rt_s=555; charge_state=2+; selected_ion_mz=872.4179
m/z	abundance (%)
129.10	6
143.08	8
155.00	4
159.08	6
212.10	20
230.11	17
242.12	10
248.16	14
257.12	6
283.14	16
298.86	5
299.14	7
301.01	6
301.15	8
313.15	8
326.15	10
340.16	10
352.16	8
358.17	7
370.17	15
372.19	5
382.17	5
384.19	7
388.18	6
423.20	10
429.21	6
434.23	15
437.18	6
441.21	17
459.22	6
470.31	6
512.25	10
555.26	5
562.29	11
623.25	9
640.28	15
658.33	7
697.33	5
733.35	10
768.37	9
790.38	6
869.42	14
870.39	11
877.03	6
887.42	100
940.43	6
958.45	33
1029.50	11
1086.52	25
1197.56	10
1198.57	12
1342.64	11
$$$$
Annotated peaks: y2 = 248.16; y4 = 434.23; y6 = 562.29; y8 = 733.35; y9 = 790.38; y10 = 887.42; y11 = 958.45; y12 = 1029.50; y13 = 1086.52; y16 = 1342.64; b2 = 143.08; b3 = 230.11; b4 = 301.15; b6 = 459.22; b8 = 658.33; y1-H2O = 129.10; y10-H2O = 869.42; y10-NH3 = 870.39; y11-H2O = 940.43; y14-NH3 = 1197.56; b3-H2O = 212.10; b4-H2O = 283.14; b5-H2O = 384.19; b6-H2O = 441.21; b7-H2O = 512.25; b9-H2O = 697.33; b10-H2O = 768.37; AS internal = 159.08; GAQ internal = 257.12; PGGN internal = 326.15; TGAQ internal = 358.17; y14-NH3 isotope = 1198.57
Match: AASATGAQGAAPGGNGAGETK
Probability correct: 0.99
Molecular formula: C69H114N24O29; Error: +1.7 ppm; Explained intensity: 75%; Bond coverage: 14 of 20; Protein match: Chaperone protein DnaK (dnaK, A0A0K2GDF1); Location: 601-621; Neutral mass: 1742.821 Da; Order taken from the database: A7-Q8, G14-N15, G16-A17, G18-E19, T20-K21

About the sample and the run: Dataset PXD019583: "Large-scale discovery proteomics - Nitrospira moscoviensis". Sample source (organism): Nitrospira moscoviensis. Recorded for this sample: strain: M-1; genome: NZ_CP011801.1; material: cells; medium: NOB mineral salts medium with nitrite; setting: membrane bioreactor, steady state; extract: membrane protein fraction (DDM solubilised). The proteins had been digested by trypsin. Analysis was carried out on Q Exactive.